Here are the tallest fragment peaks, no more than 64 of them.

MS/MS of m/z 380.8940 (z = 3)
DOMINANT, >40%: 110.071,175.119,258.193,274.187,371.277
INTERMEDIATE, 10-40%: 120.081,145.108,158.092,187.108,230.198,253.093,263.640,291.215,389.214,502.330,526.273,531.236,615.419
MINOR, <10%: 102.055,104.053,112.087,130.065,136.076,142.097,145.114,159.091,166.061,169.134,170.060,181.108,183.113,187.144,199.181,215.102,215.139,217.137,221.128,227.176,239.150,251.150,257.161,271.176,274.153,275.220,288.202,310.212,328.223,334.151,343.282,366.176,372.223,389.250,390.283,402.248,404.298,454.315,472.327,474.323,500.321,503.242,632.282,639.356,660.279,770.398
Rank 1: [+144.1021]-LIMLHDVR - 99%
Mods: an iTRAQ 4-plex tag on the N-terminus; Chemical formula: C48[13C]3H89N14[15N]O12S; Calculated mass: 1139.6607 Da; Backbone bonds with an ion: 7 of 7; Protein: Trafficking protein particle complex 2B (Trappc2b, Q8R3W2); Location: 83-90; Taxon: Mus musculus; Measured neutral mass: 1139.660 Da; Residues whose order the peaks leave open: none
Explained peaks:
- 175.119: y1+
- 274.187: y2+
- 389.214: y3+
- 526.273: y4+
- 263.640: y4++
- 639.356: y5+
- 770.398: y6+
- 258.193: b1+
- 371.277: b2+
- 158.092: y1-NH3+
- 257.161: y2-NH3+
- 230.198: a1+
- 343.282: a2+
- 474.323: a3+
- 187.108: int(DV-CO)
- 215.102: int(DV)
- 251.150: int(LH)
- 253.093: int(HD)
- 366.176: int(LHD)
- 104.053: Imm-M
- 110.071: Imm-H
- 112.087: Imm-R-NH3
- 145.108: whole tag

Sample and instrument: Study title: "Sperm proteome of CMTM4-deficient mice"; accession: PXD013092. Sample origin: Mus musculus. Recorded for this sample: material: sperm; itraq mix: Cmtm4 knockout and wild type. Proteins were digested with trypsin. Instrument of acquisition: Q Exactive.